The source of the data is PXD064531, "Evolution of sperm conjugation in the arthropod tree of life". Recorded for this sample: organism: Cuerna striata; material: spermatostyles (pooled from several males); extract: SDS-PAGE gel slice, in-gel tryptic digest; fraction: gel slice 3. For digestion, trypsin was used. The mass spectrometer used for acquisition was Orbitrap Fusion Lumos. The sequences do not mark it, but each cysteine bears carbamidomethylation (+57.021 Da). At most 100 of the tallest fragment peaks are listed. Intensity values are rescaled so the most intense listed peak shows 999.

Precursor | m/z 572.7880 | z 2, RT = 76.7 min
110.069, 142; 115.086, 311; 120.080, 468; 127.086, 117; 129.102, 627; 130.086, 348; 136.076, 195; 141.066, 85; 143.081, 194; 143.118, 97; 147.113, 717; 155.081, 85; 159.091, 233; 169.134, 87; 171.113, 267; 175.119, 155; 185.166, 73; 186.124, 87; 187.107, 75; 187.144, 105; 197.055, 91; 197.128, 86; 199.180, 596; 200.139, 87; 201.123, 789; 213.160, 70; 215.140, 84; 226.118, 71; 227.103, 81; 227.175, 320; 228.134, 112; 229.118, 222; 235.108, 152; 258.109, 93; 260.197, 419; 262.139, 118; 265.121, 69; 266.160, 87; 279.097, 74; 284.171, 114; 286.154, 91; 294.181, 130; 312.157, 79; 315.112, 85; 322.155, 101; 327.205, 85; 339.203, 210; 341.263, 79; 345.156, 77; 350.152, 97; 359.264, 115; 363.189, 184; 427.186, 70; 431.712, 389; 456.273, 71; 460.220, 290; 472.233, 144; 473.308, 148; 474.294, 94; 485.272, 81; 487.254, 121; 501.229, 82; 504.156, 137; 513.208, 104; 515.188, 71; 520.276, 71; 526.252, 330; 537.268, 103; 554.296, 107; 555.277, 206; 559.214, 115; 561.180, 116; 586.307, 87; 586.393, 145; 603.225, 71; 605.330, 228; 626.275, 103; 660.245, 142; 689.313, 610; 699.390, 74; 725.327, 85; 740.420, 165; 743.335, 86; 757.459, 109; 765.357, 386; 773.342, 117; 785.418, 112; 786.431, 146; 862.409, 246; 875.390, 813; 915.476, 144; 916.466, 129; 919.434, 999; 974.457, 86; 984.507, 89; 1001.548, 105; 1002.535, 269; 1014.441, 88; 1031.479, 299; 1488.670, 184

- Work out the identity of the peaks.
  147.113,y1 +K
262.139,y2 +D
363.189,y3 +T
526.252,y4 +Y
689.313,y5 +Y
345.156,y5++
875.390,y6 +W
974.457,y7 +V
1031.479,y8 +G
171.113,b2 +LG
129.102,y1-H2O
130.086,y1-NH3
1014.441,y8-NH3
143.118,a2
136.076,imm Y
159.091,imm W

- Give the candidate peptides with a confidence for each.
  #1 LGVWYYTDK | very strong

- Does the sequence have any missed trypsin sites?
  No missed sites.

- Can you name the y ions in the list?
  y1, y2, y3, y4, y5, y6, y7 and y8.

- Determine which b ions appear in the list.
  b2.